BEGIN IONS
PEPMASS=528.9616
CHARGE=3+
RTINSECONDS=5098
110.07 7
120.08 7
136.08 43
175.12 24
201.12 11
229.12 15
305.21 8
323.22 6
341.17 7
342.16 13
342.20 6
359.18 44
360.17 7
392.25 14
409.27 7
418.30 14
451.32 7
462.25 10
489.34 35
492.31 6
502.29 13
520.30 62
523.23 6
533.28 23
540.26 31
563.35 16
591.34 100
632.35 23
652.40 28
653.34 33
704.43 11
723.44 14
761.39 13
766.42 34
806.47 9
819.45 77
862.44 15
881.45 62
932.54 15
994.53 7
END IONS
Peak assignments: 175.12 (y1 +R) | 540.26 (y3 +YW[Oxidation]) | 653.34 (y4 +L) | 766.42 (y5 +L) | 881.45 (y6 +D) | 994.53 (y7 +I) | 392.25 (b1 +[TMTpro]-S) | 520.30 (b2 +Q) | 591.34 (b3 +A) | 704.43 (b4 +I) | 819.45 (b5 +D) | 932.54 (b6 +L) | 359.18 (y2-H2O) | 360.17 (y2-NH3) | 523.23 (y3-NH3) | 502.29 (b2-H2O) | 492.31 (a2) | 563.35 (a3) | 201.12 (ID-CO internal) | 229.12 (ID internal) | 342.20 (IDL internal) | 136.08 (immonium Y) | 305.21 (whole tag)
Proposed peptides:
1) [TMTpro]-SQAIDLLYW[Oxidation]R: 75%

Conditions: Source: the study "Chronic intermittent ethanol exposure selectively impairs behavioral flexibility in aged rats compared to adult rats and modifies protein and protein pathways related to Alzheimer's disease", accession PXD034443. Species of origin: Rattus norvegicus. Experimental condition: material: hippocampus; time: young adult (8 weeks old at start); tmt mix: ethanol gavage and water gavage rats; fraction: 8. The proteins had been digested by trypsin. Instrument = Q Exactive HF.